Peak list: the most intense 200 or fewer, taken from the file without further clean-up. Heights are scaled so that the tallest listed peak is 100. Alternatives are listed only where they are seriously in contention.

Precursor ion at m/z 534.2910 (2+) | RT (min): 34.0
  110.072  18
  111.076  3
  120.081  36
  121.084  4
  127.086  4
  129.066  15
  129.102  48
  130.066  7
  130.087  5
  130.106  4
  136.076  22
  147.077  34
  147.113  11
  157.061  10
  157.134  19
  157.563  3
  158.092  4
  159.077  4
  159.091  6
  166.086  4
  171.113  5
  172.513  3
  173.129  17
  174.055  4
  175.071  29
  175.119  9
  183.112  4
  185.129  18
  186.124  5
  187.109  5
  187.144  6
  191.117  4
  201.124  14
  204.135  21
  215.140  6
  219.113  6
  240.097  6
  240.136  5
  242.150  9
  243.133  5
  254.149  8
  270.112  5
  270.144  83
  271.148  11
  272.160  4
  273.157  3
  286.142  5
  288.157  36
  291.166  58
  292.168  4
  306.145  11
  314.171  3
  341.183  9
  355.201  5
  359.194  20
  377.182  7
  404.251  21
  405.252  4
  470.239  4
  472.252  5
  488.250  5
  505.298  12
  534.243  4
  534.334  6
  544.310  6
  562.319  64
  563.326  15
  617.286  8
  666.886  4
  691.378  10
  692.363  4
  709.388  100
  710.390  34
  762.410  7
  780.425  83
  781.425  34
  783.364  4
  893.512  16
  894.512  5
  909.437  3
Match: SSLAFGTLSGK
Estimated confidence: 0.99
Mods: none; Elemental formula: C47H78N12O16; Calculated mass: 1066.5659 Da; Precursor error: +1.5 ppm; Matched intensity: 84%; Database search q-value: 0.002; Observed mass: 1066.567 Da
Peak annotations: 120.08: Imm-F | 121.08: Imm-F+i | 129.10: y1-H2O | 130.09: y1-NH3 | 130.11: y1-H2O+i | 147.08: a2 | 147.11: y1 | 157.06: b2-H2O | 157.13: int. LA-CO | 159.08: int. GT | 173.13: int. SL-CO | 175.07: b2 | 183.11: int. SL-H2O | 185.13: int. LA | 186.12: y2-H2O | 187.11: y2-NH3 | 187.14: int. TL-CO | 191.12: int. AF-CO | 201.12: int. SL | 204.14: y2 | 215.14: int. TL | 219.11: int. AF | 254.15: int. SLA-H2O | 270.14: b3-H2O | 271.15: b3-H2O+i | 272.16: int. SLA | 273.16: y3-H2O | 288.16: b3 | 291.17: y3 | 292.17: y3+i | 306.15: int. FGT | 341.18: b4-H2O | 355.20: y7²⁺ | 359.19: b4 | 377.18: int. AFGT | 404.25: y4 | 405.25: y4+i | 488.25: b5-H2O | 505.30: y5 | 544.31: y6-H2O | 562.32: y6 | 563.33: y6+i | 691.38: y7-H2O | 692.36: y7-NH3 | 709.39: y7 | 710.39: y7+i | 762.41: y8-H2O | 780.43: y8 | 781.43: y8+i | 893.51: y9 | 894.51: y9+i

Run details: Digestion: trypsin. Fragmentation was carried out by HCD, with Q Exactive as the instrument.